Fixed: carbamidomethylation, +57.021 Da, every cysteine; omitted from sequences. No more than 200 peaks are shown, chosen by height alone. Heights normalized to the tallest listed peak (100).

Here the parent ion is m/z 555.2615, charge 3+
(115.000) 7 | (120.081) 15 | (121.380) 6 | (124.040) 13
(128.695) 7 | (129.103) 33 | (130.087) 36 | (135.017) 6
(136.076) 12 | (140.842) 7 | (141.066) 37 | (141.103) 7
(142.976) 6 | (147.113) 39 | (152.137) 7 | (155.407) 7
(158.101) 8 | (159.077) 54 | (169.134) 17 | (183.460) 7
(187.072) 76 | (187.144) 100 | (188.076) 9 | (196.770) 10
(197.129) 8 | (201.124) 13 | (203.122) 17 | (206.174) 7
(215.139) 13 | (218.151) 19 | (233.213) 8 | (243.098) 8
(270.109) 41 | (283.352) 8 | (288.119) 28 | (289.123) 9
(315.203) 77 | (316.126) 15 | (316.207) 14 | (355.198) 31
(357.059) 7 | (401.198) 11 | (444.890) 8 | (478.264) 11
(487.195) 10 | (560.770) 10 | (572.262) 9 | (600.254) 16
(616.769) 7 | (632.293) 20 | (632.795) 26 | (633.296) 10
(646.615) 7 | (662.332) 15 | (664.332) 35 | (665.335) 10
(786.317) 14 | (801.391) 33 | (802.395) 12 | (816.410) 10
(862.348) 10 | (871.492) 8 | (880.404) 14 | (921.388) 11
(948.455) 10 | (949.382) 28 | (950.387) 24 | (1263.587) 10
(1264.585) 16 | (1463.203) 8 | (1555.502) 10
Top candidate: GETISGGNFHGEYPAK - high, 99%
Mass error: -0.7 ppm
Matched intensity: 63%
Bond coverage: 10 of 15
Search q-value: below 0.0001
Neutral mass: 1662.763 Da
Order taken from the database: G1-E2, S5-N8, G11-E12
Fragment matches:
  147.113 y1
  218.151 y2
  315.203 y3
  478.264 y4
  664.332 y6
  801.391 y7
  948.455 y8
  1263.587 y12
  632.293 y12++
  187.072 b2
  288.119 b3
  129.103 y1-H2O
  130.087 y1-NH3
  201.124 y2-NH3
  270.109 b3-H2O
  159.077 a2
  187.144 int. TI-CO
  197.129 int. TI-H2O
  215.139 int. TI
  316.126 int. SGGN
  487.195 int. HGEY
  120.081 imm(F)
  136.076 imm(Y)
  188.076 b2 isotope
  289.123 b3 isotope
  316.207 y3 isotope
  632.795 y12++ isotope
  633.296 y12++ 2nd isotope
  665.335 y6 isotope
  802.395 y7 isotope

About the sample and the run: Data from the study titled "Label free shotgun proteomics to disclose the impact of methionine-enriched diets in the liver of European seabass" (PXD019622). Sample origin: Dicentrarchus labrax. Conditions of this sample: material: liver; time: 85 days of feeding. Cleaved with trypsin. Analysis was carried out on Q Exactive.